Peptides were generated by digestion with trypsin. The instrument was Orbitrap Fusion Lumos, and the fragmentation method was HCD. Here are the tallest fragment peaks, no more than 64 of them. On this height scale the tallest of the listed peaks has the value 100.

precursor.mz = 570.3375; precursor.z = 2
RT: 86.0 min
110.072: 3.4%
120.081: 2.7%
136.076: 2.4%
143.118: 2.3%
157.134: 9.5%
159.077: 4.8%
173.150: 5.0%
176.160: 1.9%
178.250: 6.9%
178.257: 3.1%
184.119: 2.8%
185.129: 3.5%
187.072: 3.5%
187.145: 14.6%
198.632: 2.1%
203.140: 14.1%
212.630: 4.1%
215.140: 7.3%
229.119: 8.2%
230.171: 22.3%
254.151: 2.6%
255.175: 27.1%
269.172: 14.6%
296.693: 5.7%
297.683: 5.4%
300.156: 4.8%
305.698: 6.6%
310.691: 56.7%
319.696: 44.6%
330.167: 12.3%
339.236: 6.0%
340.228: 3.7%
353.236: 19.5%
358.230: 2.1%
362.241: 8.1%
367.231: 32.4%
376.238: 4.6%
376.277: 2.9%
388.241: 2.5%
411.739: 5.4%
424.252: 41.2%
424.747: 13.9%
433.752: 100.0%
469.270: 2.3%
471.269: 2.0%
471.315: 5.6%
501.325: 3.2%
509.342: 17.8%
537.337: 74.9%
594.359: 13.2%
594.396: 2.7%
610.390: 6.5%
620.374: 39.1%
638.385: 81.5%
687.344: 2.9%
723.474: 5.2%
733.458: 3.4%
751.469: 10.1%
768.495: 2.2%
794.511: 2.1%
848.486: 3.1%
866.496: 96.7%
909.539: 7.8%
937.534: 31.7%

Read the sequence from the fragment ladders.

A precursor at m/z 570.3375 with charge 2+ means a neutral mass of 1138.660 Da.

For the b series, read from the N-terminus and start from a proton (1.007):
b1 367.231: +366.224 = H with the terminal +229.16
b2 424.252: +57.021 = G
b3 537.337: +113.085 = L/I
b4 638.385: +101.048 = T
b5 751.469: +113.084 = L/I
b6 866.496: +115.027 = D
b7 937.534: +71.038 = A
Gap from the last b ion to MH+ - H2O: 184.12 = a gap, perhaps A + L/I

Result: [+229.1629]-HGLTLDA[184.12 Da], incomplete where a mass is shown. Leu and Ile weigh the same, so both are written L.

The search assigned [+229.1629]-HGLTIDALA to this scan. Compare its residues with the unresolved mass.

184.12 = LA (calculated 184.121)
Peptide mass: 1138.655 Da (calculated).

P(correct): 0.99
Fragment matches: 433.752 b6²⁺, 866.496 b6, 638.385 b4, 537.337 b3, 310.691 b4-H2O²⁺, 319.696 b4²⁺, 424.252 b2, 620.374 b4-H2O, 367.231 b1, 937.534 b7, 230.171 intact tag, 509.342 a3, 187.145 internal-LT-CO, 203.140 y2, 424.747 b6-H2O²⁺, 330.167 internal-TID, 751.469 b5, 229.119 internal-ID, 909.539 a7, 215.140 internal-LT, 610.390 a4, 339.236 a1, 723.474 a5, 159.077 internal-DA-CO, 300.156 internal-IDA, 376.238 b5²⁺, 187.072 internal-DA, 185.129 y2-H2O, 110.072 H immonium, 733.458 b5-H2O, 848.486 b6-H2O, 469.270 b7²⁺